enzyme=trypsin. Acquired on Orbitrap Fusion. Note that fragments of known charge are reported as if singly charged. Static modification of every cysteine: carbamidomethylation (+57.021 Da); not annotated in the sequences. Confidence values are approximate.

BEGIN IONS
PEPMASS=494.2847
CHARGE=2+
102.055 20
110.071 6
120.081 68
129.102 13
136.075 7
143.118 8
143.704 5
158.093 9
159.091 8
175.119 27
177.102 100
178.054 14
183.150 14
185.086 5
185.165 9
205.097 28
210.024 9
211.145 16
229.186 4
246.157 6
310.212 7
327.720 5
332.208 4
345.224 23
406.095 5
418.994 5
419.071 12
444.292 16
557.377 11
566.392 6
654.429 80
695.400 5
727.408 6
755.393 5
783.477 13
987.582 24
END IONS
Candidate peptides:
1) GFEPLVVAR, probability 0.99
Modifications: none
Monoisotopic mass: 986.5549 Da
Precursor error: -0.1 ppm
Explained intensity: 73%
Bonds covered: 7 of 8
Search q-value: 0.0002
Stretches of unproven order: G1-F2
Ions assigned:
102.06 → imm. E
120.08 → imm. F
158.09 → y_1-NH3+
175.12 → y_1+
177.10 → a_2+
183.15 → int. PL-CO
205.10 → b_2+
211.15 → int. PL
246.16 → y_2+
310.21 → int. PLV
327.72 → y_6++
345.22 → y_3+
444.29 → y_4+
557.38 → y_5+
654.43 → y_6+
783.48 → y_7+